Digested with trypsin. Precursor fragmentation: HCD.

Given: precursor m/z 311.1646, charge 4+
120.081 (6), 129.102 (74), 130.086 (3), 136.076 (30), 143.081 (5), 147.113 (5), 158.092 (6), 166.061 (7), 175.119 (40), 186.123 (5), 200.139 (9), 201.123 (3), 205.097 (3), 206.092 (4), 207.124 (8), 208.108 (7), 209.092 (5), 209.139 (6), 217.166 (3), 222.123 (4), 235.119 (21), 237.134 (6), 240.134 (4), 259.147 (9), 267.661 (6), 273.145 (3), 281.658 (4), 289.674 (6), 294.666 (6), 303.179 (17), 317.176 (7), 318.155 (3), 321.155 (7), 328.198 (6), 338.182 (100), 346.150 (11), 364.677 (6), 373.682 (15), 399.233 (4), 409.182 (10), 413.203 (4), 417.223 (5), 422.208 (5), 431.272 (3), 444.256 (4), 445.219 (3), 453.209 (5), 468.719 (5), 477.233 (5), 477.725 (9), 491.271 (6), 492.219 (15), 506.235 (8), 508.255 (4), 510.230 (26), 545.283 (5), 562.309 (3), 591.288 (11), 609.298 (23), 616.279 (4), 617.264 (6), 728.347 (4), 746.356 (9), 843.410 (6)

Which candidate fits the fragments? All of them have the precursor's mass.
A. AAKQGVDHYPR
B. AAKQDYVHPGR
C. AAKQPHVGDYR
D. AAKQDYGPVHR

C, AAKQPHVGDYR. Matches (b and y ions) = 5 for A, 5 for B, 12 for C and 5 for D.

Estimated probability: 99%
What each peak is:
mz,ion
175.119,y1
338.182,y2
453.209,y3
510.230,y4
609.298,y5
746.356,y6
373.682,y6 2+
843.410,y7
422.208,y7 2+
143.081,b2
399.233,b4
317.176,b6 2+
158.092,y1-NH3
321.155,y2-NH3
492.219,y4-H2O
591.288,y5-H2O
728.347,y6-H2O
364.677,y6-H2O 2+
413.203,y7-H2O 2+
477.233,y8-H2O 2+
477.725,y8-NH3 2+
240.134,b5-NH3 2+
200.139,internal AK
207.124,internal PH-CO
209.139,internal HV-CO
235.119,internal PH
237.134,internal HV
328.198,internal AKQ
409.182,internal HVGD
491.271,internal KQPH
506.235,internal PHVGD
136.076,immonium Y